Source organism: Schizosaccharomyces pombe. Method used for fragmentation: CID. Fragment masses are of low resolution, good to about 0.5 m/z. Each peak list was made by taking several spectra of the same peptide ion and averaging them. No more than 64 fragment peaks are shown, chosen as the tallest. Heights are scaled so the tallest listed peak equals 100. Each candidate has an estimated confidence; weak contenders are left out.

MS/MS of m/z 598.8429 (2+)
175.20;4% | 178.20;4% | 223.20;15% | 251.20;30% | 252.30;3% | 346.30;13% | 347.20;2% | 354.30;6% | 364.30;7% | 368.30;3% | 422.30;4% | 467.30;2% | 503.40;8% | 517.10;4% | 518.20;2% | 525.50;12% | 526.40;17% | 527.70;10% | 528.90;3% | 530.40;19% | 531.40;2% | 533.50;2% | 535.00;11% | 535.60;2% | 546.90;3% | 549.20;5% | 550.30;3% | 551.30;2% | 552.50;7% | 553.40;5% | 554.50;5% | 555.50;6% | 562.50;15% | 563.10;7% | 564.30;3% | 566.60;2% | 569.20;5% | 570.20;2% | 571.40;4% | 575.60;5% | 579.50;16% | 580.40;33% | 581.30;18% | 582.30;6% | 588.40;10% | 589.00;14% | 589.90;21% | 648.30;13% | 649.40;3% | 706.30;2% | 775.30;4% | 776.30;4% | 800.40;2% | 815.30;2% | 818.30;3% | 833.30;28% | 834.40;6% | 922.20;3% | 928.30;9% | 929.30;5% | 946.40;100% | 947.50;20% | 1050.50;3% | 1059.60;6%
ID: HIIGKPEFQK (prob. 99%)
Calculated monoisotopic mass: 1195.6713 Da; Backbone bonds with an ion: 6 of 9; Order not fixed by the main ion series: G4-K5, P6-E7, F8-Q9
Peak labels:
- y3, 422.30
- y5, 648.30
- y7, 833.30
- y8, 946.40
- y9, 1059.60
- y9^2, 530.40
- b2, 251.20
- b3, 364.30
- b5, 549.20
- b7, 775.30
- b9, 1050.50
- b3-H2O, 346.30
- a2, 223.20
- precursor-H2O^2, 589.90
- y5+i, 649.40
- y7+i, 834.40
- y8+i, 947.50